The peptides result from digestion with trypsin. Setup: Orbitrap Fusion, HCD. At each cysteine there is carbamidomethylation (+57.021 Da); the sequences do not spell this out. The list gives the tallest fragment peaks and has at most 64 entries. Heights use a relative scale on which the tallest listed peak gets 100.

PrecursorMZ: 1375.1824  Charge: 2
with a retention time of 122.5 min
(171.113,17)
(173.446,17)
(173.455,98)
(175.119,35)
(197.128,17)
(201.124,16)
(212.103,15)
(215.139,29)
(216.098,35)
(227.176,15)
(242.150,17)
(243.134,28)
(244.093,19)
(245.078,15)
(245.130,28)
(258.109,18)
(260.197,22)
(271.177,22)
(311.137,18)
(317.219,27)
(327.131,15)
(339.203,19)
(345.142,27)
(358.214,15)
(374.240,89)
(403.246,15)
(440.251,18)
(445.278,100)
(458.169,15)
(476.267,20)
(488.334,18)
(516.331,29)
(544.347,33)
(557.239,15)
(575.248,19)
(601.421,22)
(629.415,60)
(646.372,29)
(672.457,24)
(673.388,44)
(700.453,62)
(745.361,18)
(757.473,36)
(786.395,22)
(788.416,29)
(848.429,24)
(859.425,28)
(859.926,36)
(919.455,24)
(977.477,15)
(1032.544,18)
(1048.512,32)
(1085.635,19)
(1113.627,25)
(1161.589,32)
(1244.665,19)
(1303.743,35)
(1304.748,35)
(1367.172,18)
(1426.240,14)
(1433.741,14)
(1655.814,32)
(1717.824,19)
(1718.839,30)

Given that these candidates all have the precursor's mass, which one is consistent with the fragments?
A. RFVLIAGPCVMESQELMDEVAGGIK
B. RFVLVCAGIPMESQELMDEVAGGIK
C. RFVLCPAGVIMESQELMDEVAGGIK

A: RFVLIAGPCVMESQELMDEVAGGIK. b and y ions matched in the spectrum: 18 for A, 16 for B and 16 for C.

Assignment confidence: 90%
Labelled peaks:
- 445.278: y(5)
- 374.240: y(4)
- 700.453: b(6)
- 629.415: b(5)
- 673.388: y(7)
- 757.473: b(7)
- 859.926: b(15)++ isotope
- 216.098: int SQ
- 544.347: y(6)
- 1161.589: y(11)
- 788.416: y(8)
- 516.331: b(4)
- 215.139: int EL-CO
- 859.425: b(15)++
- 243.134: int EL
- 345.142: int ESQ
- 317.219: y(3)
- 1113.627: b(10)
- 919.455: y(9)
- 672.457: a(6)
- 786.395: b(14)-NH3++
- 260.197: y(2)
- 601.421: a(5)
- 339.203: int IAGP
- 1085.635: a(10)
- 1244.665: b(11)
- 488.334: a(4)
- 258.109: int QE
- 1032.544: y(10)
- 171.113: int VA
- 242.150: int IAG
- 403.246: b(3)
- 245.078: int DE
- 327.131: int ESQ-H2O
- 227.176: int LI